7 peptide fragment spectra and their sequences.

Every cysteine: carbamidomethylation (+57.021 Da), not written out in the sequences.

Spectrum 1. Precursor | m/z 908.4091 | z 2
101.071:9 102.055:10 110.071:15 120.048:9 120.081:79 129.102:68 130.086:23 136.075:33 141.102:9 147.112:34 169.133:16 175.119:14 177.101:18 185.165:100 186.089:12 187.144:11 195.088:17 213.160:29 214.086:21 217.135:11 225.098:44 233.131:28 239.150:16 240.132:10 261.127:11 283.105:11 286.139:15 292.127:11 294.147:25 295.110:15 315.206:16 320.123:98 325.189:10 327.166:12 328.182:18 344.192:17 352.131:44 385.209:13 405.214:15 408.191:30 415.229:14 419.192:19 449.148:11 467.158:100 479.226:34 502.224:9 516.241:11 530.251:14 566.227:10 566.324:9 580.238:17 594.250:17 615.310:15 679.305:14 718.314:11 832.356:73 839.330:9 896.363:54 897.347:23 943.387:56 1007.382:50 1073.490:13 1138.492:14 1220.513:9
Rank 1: VIDGFM[+15.9949]IQGGGMDANM[+15.9949]K
Certainty: near certain, 99%
Other candidates: n/a
Order taken from the database: V1-I2, F5-M6, I7-Q8, G10-M12
Fragment assignments:
101.071 9 immonium Q
102.055 10 unknown
110.071 15 unknown
120.048 9 unknown
120.081 79 immonium F
129.102 68 y1-H2O
130.086 23 y1-NH3
136.075 33 unknown
141.102 9 unknown
147.112 34 y1
169.133 16 unknown
175.119 14 unknown
177.101 18 unknown
185.165 100 a2
186.089 12 unknown
187.144 11 unknown
195.088 17 unknown
213.160 29 b2
214.086 21 unknown
217.135 11 unknown
225.098 44 unknown
233.131 28 unknown
239.150 16 unknown
240.132 10 unknown
261.127 11 unknown
283.105 11 unknown
286.139 15 IDG internal
292.127 11 unknown
294.147 25 y2
295.110 15 unknown
315.206 16 unknown
320.123 98 DGF internal
325.189 10 unknown
327.166 12 unknown
328.182 18 b3
344.192 17 y3-CH4SO
352.131 44 GFM[+15.9949] internal
385.209 13 b4
405.214 15 unknown
408.191 30 y3
415.229 14 y4-CH4SO
419.192 19 unknown
449.148 11 unknown
467.158 100 DGFM[+15.9949] internal
479.226 34 y4
502.224 9 unknown
516.241 11 unknown
530.251 14 y5-CH4SO
566.227 10 unknown
566.324 9 unknown
580.238 17 unknown
594.250 17 y5
615.310 15 b6-CH4SO
679.305 14 b6
718.314 11 y7-CH4SO
832.356 73 y9-CH4SO
839.330 9 y8
896.363 54 y9
897.347 23 unknown
943.387 56 unknown
1007.382 50 y10-NH3
1073.490 13 b11-H2O
1138.492 14 unknown
1220.513 9 unknown

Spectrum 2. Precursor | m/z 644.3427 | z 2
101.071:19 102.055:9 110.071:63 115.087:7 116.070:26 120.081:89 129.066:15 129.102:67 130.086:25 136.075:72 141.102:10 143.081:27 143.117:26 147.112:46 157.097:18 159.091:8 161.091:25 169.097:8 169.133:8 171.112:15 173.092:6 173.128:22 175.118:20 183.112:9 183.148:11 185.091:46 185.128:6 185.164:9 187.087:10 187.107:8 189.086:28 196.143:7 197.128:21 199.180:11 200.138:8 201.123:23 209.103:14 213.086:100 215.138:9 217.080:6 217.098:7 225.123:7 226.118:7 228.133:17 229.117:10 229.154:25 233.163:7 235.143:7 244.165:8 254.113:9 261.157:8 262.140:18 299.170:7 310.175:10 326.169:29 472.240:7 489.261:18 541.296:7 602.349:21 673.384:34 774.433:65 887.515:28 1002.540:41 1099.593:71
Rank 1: STPDLTALNLDK
Certainty: near certain, 99%
Other candidates: n/a
Order taken from the database: S1-T2, N9-L10
Fragment assignments:
101.071 19 unknown
102.055 9 unknown
110.071 63 unknown
115.087 7 unknown
116.070 26 unknown
120.081 89 unknown
129.066 15 unknown
129.102 67 y1-H2O
130.086 25 y1-NH3
136.075 72 unknown
141.102 10 unknown
143.081 27 unknown
143.117 26 unknown
147.112 46 y1
157.097 18 unknown
159.091 8 unknown
161.091 25 a2
169.097 8 unknown
169.133 8 unknown
171.112 15 unknown
173.092 6 unknown
173.128 22 unknown
175.118 20 unknown
183.112 9 unknown
183.148 11 unknown
185.091 46 unknown
185.128 6 unknown
185.164 9 unknown
187.087 10 unknown
187.107 8 unknown
189.086 28 b2
196.143 7 unknown
197.128 21 unknown
199.180 11 unknown
200.138 8 unknown
201.123 23 unknown
209.103 14 unknown
213.086 100 unknown
215.138 9 unknown
217.080 6 unknown
217.098 7 unknown
225.123 7 unknown
226.118 7 unknown
228.133 17 unknown
229.117 10 unknown
229.154 25 unknown
233.163 7 unknown
235.143 7 unknown
244.165 8 unknown
254.113 9 unknown
261.157 8 unknown
262.140 18 y2
299.170 7 ALN internal
310.175 10 unknown
326.169 29 PDL internal
472.240 7 y4-NH3
489.261 18 y4
541.296 7 y10-H2O(2+)
602.349 21 y5
673.384 34 y6
774.433 65 y7
887.515 28 y8
1002.540 41 y9
1099.593 71 y10

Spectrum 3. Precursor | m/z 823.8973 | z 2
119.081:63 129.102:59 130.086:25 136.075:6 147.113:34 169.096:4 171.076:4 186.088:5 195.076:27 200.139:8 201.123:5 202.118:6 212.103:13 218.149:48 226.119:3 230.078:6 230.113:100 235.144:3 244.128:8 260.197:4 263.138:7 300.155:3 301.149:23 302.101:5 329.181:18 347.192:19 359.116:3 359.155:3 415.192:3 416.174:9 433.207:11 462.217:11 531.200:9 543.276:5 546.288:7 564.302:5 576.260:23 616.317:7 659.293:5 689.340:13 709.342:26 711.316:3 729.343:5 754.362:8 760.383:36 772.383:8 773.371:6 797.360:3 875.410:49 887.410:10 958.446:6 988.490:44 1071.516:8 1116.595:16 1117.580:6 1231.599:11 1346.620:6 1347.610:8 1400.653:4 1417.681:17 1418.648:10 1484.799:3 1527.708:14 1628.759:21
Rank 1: TQADDKLDALNDEAK
Certainty: near certain, 99%
Other candidates: n/a
Order taken from the database: none
Fragment assignments:
119.081 63 unknown
129.102 59 y1-H2O
130.086 25 y1-NH3
136.075 6 unknown
147.113 34 y1
169.096 4 unknown
171.076 4 unknown
186.088 5 unknown
195.076 27 unknown
200.139 8 y2-H2O
201.123 5 y2-NH3
202.118 6 a2
212.103 13 b2-H2O
218.149 48 y2
226.119 3 unknown
230.078 6 ND internal
230.113 100 b2
235.144 3 unknown
244.128 8 DK internal
260.197 4 unknown
263.138 7 unknown
300.155 3 LDA internal
301.149 23 b3
302.101 5 unknown
329.181 18 y3-H2O
347.192 19 y3
359.116 3 NDE internal
359.155 3 DDK internal
415.192 3 unknown
416.174 9 b4
433.207 11 unknown
462.217 11 y4
531.200 9 b5
543.276 5 unknown
546.288 7 unknown
564.302 5 unknown
576.260 23 y5
616.317 7 y11(2+)
659.293 5 b6
689.340 13 y6
709.342 26 y13(2+)
711.316 3 unknown
729.343 5 unknown
754.362 8 b7-H2O
760.383 36 y7
772.383 8 b7
773.371 6 y14(2+)
797.360 3 unknown
875.410 49 y8
887.410 10 b8
958.446 6 b9
988.490 44 y9
1071.516 8 b10
1116.595 16 y10
1117.580 6 unknown
1231.599 11 y11
1346.620 6 y12
1347.610 8 unknown
1400.653 4 y13-NH3
1417.681 17 y13
1418.648 10 unknown
1484.799 3 unknown
1527.708 14 y14-H2O
1628.759 21 unknown

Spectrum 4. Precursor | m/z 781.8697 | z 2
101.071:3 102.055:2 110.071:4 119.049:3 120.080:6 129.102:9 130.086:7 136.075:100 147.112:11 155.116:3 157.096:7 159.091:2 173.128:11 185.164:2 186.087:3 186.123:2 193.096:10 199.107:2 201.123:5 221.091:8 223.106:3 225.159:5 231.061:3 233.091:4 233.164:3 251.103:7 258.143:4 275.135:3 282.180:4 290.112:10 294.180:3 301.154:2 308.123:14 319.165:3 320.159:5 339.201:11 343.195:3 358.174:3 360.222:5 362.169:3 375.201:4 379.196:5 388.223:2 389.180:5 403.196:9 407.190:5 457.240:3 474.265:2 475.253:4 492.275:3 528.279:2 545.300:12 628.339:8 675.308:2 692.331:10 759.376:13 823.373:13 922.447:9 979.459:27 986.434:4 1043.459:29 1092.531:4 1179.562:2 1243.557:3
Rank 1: VGYSLGYMM[+15.9949]GQNVK
Certainty: near certain, 98%
Other candidates: n/a
Order taken from the database: V1-G2, G10-Q11, N12-V13
Fragment assignments:
101.071 3 immonium Q
102.055 2 unknown
110.071 4 unknown
119.049 3 unknown
120.080 6 unknown
129.102 9 a2
130.086 7 y1-NH3
136.075 100 immonium Y
147.112 11 y1
155.116 3 unknown
157.096 7 b2
159.091 2 unknown
173.128 11 SL-CO internal
185.164 2 unknown
186.087 3 GQ internal
186.123 2 unknown
193.096 10 GY-CO internal
199.107 2 unknown
201.123 5 SL internal
221.091 8 GY internal
223.106 3 YS-CO internal
225.159 5 unknown
231.061 3 unknown
233.091 4 YS-H2O internal
233.164 3 unknown
251.103 7 YS internal
258.143 4 SLG internal
275.135 3 unknown
282.180 4 unknown
290.112 10 GYS-H2O internal
294.180 3 unknown
301.154 2 unknown
308.123 14 GYS internal
319.165 3 unknown
320.159 5 b3
339.201 11 unknown
343.195 3 y3-NH3
358.174 3 unknown
360.222 5 y3
362.169 3 unknown
375.201 4 unknown
379.196 5 a4
388.223 2 unknown
389.180 5 b4-H2O
403.196 9 unknown
407.190 5 b4
457.240 3 unknown
474.265 2 unknown
475.253 4 unknown
492.275 3 unknown
528.279 2 y5-NH3
545.300 12 y5
628.339 8 y6-CH4SO
675.308 2 y6-NH3
692.331 10 y6
759.376 13 y7-CH4SO
823.373 13 y7
922.447 9 unknown
979.459 27 y9-CH4SO
986.434 4 y8
1043.459 29 y9
1092.531 4 unknown
1179.562 2 unknown
1243.557 3 unknown

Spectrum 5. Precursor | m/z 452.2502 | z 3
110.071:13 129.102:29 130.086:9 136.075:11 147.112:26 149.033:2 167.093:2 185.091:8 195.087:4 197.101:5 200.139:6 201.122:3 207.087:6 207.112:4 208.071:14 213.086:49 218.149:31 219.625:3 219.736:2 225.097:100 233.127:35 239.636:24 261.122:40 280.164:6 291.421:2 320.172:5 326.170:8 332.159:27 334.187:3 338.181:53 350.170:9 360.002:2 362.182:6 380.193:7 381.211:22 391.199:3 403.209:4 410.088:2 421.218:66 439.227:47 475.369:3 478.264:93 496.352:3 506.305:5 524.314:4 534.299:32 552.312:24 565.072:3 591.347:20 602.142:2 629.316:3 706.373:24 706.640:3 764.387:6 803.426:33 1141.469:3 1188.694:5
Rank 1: SHITLPDLPYAK
Certainty: near certain, 99%
Other candidates: n/a
Order taken from the database: S1-H2
Fragment assignments:
110.071 13 immonium H
129.102 29 y1-H2O
130.086 9 y1-NH3
136.075 11 immonium Y
147.112 26 y1
149.033 2 unknown
167.093 2 unknown
185.091 8 PD-CO internal
195.087 4 unknown
197.101 5 a2
200.139 6 y2-H2O
201.122 3 y2-NH3
207.087 6 b2-H2O
207.112 4 unknown
208.071 14 unknown
213.086 49 PD internal
218.149 31 y2
219.625 3 unknown
219.736 2 unknown
225.097 100 b2
233.127 35 PY-CO internal
239.636 24 y4(2+)
261.122 40 PY internal
280.164 6 unknown
291.421 2 unknown
320.172 5 b3-H2O
326.170 8 LPD internal
332.159 27 PYA internal
334.187 3 unknown
338.181 53 b3
350.170 9 unknown
360.002 2 unknown
362.182 6 unknown
380.193 7 unknown
381.211 22 y3
391.199 3 unknown
403.209 4 unknown
410.088 2 unknown
421.218 66 b4-H2O
439.227 47 b4
475.369 3 unknown
478.264 93 y4
496.352 3 unknown
506.305 5 unknown
524.314 4 a5
534.299 32 b5-H2O
552.312 24 b5
565.072 3 unknown
591.347 20 y5
602.142 2 unknown
629.316 3 unknown
706.373 24 y6
706.640 3 unknown
764.387 6 b7
803.426 33 y7
1141.469 3 unknown
1188.694 5 unknown

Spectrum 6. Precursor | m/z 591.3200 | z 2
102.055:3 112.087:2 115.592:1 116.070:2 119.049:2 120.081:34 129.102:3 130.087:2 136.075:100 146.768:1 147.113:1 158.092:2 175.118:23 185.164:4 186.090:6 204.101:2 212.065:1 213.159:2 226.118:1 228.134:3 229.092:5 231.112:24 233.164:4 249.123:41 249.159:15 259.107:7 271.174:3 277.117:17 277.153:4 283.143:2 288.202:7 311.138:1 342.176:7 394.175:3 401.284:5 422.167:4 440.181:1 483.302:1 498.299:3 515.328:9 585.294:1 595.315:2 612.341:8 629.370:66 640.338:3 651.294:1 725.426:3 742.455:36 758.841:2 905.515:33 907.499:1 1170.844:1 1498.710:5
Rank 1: EFYINNLLR
Certainty: near certain, 99%
Other candidates: n/a
Order taken from the database: E1-F2
Fragment assignments:
102.055 3 a1
112.087 2 immonium R-NH3
115.592 1 unknown
116.070 2 unknown
119.049 2 unknown
120.081 34 immonium F
129.102 3 unknown
130.087 2 unknown
136.075 100 immonium Y
146.768 1 unknown
147.113 1 unknown
158.092 2 y1-NH3
175.118 23 y1
185.164 4 unknown
186.090 6 unknown
204.101 2 unknown
212.065 1 unknown
213.159 2 unknown
226.118 1 unknown
228.134 3 IN internal
229.092 5 NN internal
231.112 24 unknown
233.164 4 unknown
249.123 41 a2
249.159 15 YI-CO internal
259.107 7 b2-H2O
271.174 3 y2-NH3
277.117 17 b2
277.153 4 YI internal
283.143 2 FY-CO internal
288.202 7 y2
311.138 1 FY internal
342.176 7 INN internal
394.175 3 unknown
401.284 5 y3
422.167 4 b3-H2O
440.181 1 b3
483.302 1 unknown
498.299 3 y4-NH3
515.328 9 y4
585.294 1 unknown
595.315 2 unknown
612.341 8 y5-NH3
629.370 66 y5
640.338 3 unknown
651.294 1 unknown
725.426 3 y6-NH3
742.455 36 y6
758.841 2 unknown
905.515 33 y7
907.499 1 unknown
1170.844 1 unknown
1498.710 5 unknown

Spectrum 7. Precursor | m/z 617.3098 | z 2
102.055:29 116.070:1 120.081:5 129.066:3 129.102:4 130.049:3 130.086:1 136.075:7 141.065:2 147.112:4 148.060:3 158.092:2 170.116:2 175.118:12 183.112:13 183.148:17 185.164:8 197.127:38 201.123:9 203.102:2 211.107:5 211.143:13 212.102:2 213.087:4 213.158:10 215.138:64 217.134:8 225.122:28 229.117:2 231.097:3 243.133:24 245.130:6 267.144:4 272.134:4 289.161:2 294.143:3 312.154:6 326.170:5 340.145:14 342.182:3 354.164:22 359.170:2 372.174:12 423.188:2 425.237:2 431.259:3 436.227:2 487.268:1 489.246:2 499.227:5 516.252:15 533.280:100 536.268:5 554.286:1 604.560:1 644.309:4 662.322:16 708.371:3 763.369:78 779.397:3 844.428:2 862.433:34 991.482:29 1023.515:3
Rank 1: ELEVTEPFNR
Certainty: near certain, 99%
Other candidates: n/a
Order taken from the database: E1-L2
Fragment assignments:
102.055 29 a1
116.070 1 unknown
120.081 5 immonium F
129.066 3 unknown
129.102 4 unknown
130.049 3 unknown
130.086 1 unknown
136.075 7 unknown
141.065 2 unknown
147.112 4 unknown
148.060 3 unknown
158.092 2 y1-NH3
170.116 2 unknown
175.118 12 y1
183.112 13 VT-H2O internal
183.148 17 unknown
185.164 8 unknown
197.127 38 unknown
201.123 9 VT internal
203.102 2 TE-CO internal
211.107 5 EV-H2O internal
211.143 13 unknown
212.102 2 unknown
213.087 4 TE-H2O internal
213.158 10 unknown
215.138 64 a2
217.134 8 unknown
225.122 28 b2-H2O
229.117 2 EV internal
231.097 3 TE internal
243.133 24 b2
245.130 6 unknown
267.144 4 unknown
272.134 4 y2-NH3
289.161 2 y2
294.143 3 unknown
312.154 6 unknown
326.170 5 unknown
340.145 14 unknown
342.182 3 unknown
354.164 22 b3-H2O
359.170 2 PFN internal
372.174 12 b3
423.188 2 unknown
425.237 2 unknown
431.259 3 unknown
436.227 2 y3
487.268 1 unknown
489.246 2 unknown
499.227 5 unknown
516.252 15 y4-NH3
533.280 100 y4
536.268 5 unknown
554.286 1 unknown
604.560 1 unknown
644.309 4 y5-H2O
662.322 16 y5
708.371 3 unknown
763.369 78 y6
779.397 3 unknown
844.428 2 y7-H2O
862.433 34 y7
991.482 29 y8
1023.515 3 unknown

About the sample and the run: The digest was prepared with trypsin. Run on Q Exactive. Fragment peaks have been charge-reduced to 1+ wherever their charge could be determined.